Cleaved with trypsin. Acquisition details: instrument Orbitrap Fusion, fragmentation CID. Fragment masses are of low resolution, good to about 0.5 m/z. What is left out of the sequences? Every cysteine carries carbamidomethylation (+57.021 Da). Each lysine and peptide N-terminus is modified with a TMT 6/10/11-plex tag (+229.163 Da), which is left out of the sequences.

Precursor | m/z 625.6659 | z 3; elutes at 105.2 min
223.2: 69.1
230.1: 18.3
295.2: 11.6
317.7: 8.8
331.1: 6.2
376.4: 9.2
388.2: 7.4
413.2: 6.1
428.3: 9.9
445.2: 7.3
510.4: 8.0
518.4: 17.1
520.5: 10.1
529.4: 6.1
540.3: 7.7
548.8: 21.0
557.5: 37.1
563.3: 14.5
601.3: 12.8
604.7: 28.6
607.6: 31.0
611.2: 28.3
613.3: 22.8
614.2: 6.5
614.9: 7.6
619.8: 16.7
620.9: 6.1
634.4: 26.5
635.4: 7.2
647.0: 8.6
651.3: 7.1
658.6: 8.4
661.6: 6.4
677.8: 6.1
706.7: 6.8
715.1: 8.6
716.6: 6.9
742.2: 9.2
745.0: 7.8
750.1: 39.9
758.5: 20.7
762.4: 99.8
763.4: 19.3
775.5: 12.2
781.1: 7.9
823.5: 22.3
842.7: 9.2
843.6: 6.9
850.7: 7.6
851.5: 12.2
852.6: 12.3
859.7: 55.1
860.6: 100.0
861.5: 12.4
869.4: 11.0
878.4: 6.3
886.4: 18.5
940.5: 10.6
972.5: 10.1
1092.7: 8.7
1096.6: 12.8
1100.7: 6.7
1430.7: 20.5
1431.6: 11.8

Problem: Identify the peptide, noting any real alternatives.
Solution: FWAQPLQNTDNRR (very high)

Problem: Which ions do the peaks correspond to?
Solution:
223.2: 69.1 y3 2+
230.1: 18.3 ?
295.2: 11.6 ?
317.7: 8.8 b3 2+
331.1: 6.2 ?
376.4: 9.2 ?
388.2: 7.4 y6 2+
413.2: 6.1 ?
428.3: 9.9 ?
445.2: 7.3 y3
510.4: 8.0 ?
518.4: 17.1 ?
520.5: 10.1 ?
529.4: 6.1 ?
540.3: 7.7 ?
548.8: 21.0 ?
557.5: 37.1 y9 2+
563.3: 14.5 b2
601.3: 12.8 ?
604.7: 28.6 ?
607.6: 31.0 b8 2+
611.2: 28.3 ?
613.3: 22.8 ?
614.2: 6.5 ?
614.9: 7.6 ?
619.8: 16.7 precursor-H2O 3+
620.9: 6.1 ?
634.4: 26.5 b3
635.4: 7.2 b3 iso1
647.0: 8.6 ?
651.3: 7.1 ?
658.6: 8.4 b9 2+
661.6: 6.4 y5
677.8: 6.1 ?
706.7: 6.8 ?
715.1: 8.6 ?
716.6: 6.9 ?
742.2: 9.2 ?
745.0: 7.8 ?
750.1: 39.9 y12 2+
758.5: 20.7 ?
762.4: 99.8 b4
763.4: 19.3 b4 iso1
775.5: 12.2 y6
781.1: 7.9 ?
823.5: 22.3 ?
842.7: 9.2 ?
843.6: 6.9 ?
850.7: 7.6 ?
851.5: 12.2 ?
852.6: 12.3 ?
859.7: 55.1 b5
860.6: 100.0 ?
861.5: 12.4 ?
869.4: 11.0 ?
878.4: 6.3 ?
886.4: 18.5 y7-NH3
940.5: 10.6 ?
972.5: 10.1 b6
1092.7: 8.7 ?
1096.6: 12.8 ?
1100.7: 6.7 b7
1430.7: 20.5 b10
1431.6: 11.8 b10 iso1

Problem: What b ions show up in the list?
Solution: b2, b3, b4, b5, b6, b7, b8, b9 and b10.

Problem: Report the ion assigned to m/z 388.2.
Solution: m/z 388.2, ion y6 2+, the last 6 residues (NTDNRR), charge 2+.